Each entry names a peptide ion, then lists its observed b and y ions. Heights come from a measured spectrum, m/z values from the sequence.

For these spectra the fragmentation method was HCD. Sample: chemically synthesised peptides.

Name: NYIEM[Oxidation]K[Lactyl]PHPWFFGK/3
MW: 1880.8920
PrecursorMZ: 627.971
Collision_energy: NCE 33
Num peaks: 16
147.113 57 y1
204.134 52 y2
278.114 32 b2
351.203 50 y3
391.198 18 b3
391.205 18 y6++
459.735 9 y7++
498.271 32 y4
608.319 12 y9++
681.837 19 y10++
684.350 78 y5
746.358 16 y11++
781.403 100 y6
802.900 17 y12++
1015.515 86 y8
1215.631 12 y9

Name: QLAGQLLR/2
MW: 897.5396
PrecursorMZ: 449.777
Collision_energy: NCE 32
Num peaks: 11
175.119 33 y1
242.150 7 b2
288.203 13 y2
313.187 2 b3
329.206 1 y6++
370.208 6 b4
401.287 21 y3
529.346 11 y4
586.367 49 y5
657.404 100 y6
770.488 7 y7

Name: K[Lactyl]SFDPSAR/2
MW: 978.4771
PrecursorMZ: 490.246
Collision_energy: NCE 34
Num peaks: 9
175.119 66 y1
246.156 4 y2
288.155 9 b2
430.241 100 y4
435.224 5 b3
545.268 6 y5
550.251 3 b4
692.336 33 y6
779.368 29 y7

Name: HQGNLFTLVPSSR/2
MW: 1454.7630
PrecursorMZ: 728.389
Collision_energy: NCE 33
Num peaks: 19
175.119 31 y1
266.125 61 b2
323.146 5 b3
437.189 7 b4
446.236 66 y4
456.240 4 b8++
545.304 15 y5
550.273 15 b5
658.388 13 y6
697.342 5 b6
759.436 31 y7
798.389 5 b7
906.504 41 y8
911.473 10 b8
1010.542 14 b9
1019.588 12 y9
1133.631 17 y10
1190.653 100 y11
1318.711 41 y12

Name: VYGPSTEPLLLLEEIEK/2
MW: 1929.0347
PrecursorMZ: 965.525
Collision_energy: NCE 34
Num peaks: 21
147.113 9 y1
263.139 9 b2
276.155 8 y2
320.160 6 b3
389.239 7 y3
518.282 10 y4
598.860 6 y10++
647.325 16 y5
734.336 2 b7
760.409 23 y6
805.948 4 y14++
873.493 23 y7
944.472 2 b9
986.577 15 y8
1099.661 4 y9
1196.714 100 y10
1325.756 17 y11
1426.804 12 y12
1513.836 7 y13
1610.889 4 y14
1667.910 9 y15

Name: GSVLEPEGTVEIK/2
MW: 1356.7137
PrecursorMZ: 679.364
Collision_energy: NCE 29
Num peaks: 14
147.113 2 y1
244.129 19 b3
260.197 3 y2
357.213 9 b4
389.239 3 y3
436.740 15 y8++
486.256 5 b5
488.308 3 y4
589.356 1 y5
646.377 7 y6
775.420 3 y7
872.472 100 y8
1001.515 22 y9
1114.599 12 y10